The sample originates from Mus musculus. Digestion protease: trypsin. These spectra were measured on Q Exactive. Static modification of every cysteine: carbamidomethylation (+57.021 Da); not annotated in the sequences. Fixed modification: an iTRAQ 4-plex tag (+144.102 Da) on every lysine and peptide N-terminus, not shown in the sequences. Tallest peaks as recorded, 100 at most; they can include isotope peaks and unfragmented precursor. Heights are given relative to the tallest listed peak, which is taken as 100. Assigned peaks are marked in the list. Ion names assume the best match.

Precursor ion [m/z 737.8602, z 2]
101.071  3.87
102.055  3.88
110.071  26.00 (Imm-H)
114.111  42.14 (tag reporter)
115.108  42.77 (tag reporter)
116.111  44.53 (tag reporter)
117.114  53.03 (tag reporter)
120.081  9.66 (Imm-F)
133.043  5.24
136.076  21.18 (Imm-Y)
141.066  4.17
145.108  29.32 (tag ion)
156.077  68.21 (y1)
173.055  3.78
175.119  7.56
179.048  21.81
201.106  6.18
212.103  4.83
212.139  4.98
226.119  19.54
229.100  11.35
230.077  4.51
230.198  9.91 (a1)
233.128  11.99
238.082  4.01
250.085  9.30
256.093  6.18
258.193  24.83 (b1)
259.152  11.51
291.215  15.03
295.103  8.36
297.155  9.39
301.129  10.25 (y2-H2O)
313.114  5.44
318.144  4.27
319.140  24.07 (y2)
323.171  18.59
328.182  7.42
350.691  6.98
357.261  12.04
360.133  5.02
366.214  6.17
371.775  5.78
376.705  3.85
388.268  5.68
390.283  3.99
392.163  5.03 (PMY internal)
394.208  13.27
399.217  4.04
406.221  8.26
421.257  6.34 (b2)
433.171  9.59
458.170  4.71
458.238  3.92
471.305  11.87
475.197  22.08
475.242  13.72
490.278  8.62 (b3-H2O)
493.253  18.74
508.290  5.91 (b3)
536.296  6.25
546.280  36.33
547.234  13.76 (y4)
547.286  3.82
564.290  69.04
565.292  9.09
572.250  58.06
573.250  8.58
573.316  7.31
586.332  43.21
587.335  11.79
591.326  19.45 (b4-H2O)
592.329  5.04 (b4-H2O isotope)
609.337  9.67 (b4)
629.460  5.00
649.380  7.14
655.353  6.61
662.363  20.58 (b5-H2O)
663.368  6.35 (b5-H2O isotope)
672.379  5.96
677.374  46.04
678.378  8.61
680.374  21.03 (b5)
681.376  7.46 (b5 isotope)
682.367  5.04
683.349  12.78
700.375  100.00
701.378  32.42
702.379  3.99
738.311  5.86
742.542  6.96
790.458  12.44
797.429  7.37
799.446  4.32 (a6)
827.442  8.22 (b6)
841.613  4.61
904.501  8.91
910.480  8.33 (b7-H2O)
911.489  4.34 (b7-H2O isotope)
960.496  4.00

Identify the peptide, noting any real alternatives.
- IYSTAFTPMYH | high

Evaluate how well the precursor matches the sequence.
A theoretical m/z of 737.8615 puts the error at -1.7 ppm.

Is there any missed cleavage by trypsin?
No missed sites.

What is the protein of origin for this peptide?
Glutathione reductase, mitochondrial (Gsr, P47791), residues 420 to 430.

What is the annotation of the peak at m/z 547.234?
For m/z 547.234, the assignment is y4: the last 4 residues (PMYH), charge 1+.